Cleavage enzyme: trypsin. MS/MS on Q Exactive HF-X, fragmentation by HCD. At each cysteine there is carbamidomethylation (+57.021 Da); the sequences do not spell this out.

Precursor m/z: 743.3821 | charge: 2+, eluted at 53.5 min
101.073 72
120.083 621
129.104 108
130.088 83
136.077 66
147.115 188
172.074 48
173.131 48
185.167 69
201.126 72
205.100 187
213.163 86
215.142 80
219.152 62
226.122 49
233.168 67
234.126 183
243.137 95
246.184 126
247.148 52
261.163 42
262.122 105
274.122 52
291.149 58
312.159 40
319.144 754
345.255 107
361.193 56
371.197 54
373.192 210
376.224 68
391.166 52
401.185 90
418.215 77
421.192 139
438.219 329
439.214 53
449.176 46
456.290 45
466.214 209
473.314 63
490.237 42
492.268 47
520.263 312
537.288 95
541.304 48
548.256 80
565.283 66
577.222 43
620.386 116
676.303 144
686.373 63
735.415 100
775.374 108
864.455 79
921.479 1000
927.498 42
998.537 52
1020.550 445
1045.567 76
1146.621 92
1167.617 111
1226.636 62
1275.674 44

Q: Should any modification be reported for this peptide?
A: Nope.

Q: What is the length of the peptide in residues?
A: Residues: 13.

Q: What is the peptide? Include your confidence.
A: FGNFVGEDFQVVK, high, 99%

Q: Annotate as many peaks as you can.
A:
mz,ion
147.12,y1 +K
246.18,y2 +V
345.26,y3 +V
473.31,y4 +Q
620.39,y5 +F
735.42,y6 +D
864.46,y7 +E
921.48,y8 +G
1020.55,y9 +V
1167.62,y10 +F
205.10,b2 +FG
319.14,b3 +N
466.21,b4 +F
565.28,b5 +V
129.10,y1-H2O
130.09,y1-NH3
456.29,y4-NH3
548.26,b5-NH3
291.15,a3
438.22,a4
537.29,a5
172.07,internal GN
219.15,internal FV-CO
234.13,internal NF-CO
247.15,internal FV
262.12,internal NF
361.19,internal NFV
391.17,internal DFQ
418.22,internal GNFV
490.24,internal DFQV
101.07,imm Q
120.08,imm F

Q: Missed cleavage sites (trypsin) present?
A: Count: 0.

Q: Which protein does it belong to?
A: non-specific serine/threonine protein kinase (pknB, A0AAW9JYJ3, Carnobacterium maltaromaticum), residues 429 to 441.

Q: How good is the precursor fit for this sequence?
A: m/z calculated: 743.3723. Resulting error: +13.2 ppm.

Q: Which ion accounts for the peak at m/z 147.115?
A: m/z 147.115 represents y1, namely the last residue (K), charge 1+.